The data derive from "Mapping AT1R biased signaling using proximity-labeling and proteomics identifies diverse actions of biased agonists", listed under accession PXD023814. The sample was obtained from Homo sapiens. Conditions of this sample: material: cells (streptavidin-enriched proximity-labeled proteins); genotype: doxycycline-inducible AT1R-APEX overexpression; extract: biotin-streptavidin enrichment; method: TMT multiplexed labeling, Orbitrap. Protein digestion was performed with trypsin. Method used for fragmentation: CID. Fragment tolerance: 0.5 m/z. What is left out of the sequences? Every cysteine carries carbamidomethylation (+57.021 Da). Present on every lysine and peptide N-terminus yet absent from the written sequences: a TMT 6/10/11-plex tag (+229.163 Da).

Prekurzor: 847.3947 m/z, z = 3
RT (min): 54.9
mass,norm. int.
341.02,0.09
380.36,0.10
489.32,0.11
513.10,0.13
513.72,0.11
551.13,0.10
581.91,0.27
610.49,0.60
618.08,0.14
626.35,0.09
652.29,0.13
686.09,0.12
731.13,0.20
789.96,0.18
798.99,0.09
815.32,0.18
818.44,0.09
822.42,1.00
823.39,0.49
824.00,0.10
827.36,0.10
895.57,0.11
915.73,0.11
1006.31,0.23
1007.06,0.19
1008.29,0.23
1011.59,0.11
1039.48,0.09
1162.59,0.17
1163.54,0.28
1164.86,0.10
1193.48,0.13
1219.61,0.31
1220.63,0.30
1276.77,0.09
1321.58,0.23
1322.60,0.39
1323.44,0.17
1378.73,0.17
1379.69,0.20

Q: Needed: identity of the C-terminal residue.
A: Histidine [H].

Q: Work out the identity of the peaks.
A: y4 at 513.10, y5 +I at 626.35, y7 +PV at 822.42, y9 +GE at 1008.29, y11 +PG at 1162.59, y11++ at 581.91, y12 +G at 1219.61, y12++ at 610.49, b2 +CV at 489.32, b3 +E at 618.08, b6 +LDC at 1006.31, b8 +WE at 1321.58, b9 +G at 1378.73, b18++ at 1164.86, b19++ +G at 1193.48, a5 at 818.44, y7 isotope at 823.39, y12 isotope at 1220.63

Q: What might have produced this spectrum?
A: CVELDCWEGPGGEPVIYHGH, 99%

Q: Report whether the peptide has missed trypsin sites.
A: No site was missed.